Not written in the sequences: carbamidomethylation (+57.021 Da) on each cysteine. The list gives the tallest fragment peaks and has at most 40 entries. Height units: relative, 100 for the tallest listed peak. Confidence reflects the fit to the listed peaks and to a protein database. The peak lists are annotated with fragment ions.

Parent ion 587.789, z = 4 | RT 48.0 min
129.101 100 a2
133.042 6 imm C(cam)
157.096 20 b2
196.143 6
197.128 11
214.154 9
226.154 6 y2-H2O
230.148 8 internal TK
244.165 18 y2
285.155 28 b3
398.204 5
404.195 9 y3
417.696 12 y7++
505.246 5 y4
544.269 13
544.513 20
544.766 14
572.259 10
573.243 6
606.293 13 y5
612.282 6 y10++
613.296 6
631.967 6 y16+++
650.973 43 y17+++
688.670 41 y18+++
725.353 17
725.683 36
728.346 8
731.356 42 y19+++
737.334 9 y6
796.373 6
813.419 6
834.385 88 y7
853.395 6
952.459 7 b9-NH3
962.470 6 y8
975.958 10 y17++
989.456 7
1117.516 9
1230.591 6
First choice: GVQLGGWRDGVCTKPMTTCPK (0.99)
Molecular formula: C99H162N30O30S3
Explained intensity: 71%
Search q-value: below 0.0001
Organism: Homo sapiens
Observed mass: 2347.127 Da

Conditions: Sample: Homo sapiens. Cleaved with trypsin. The mass spectrometer used was Orbitrap Eclipse, with HCD as the fragmentation method.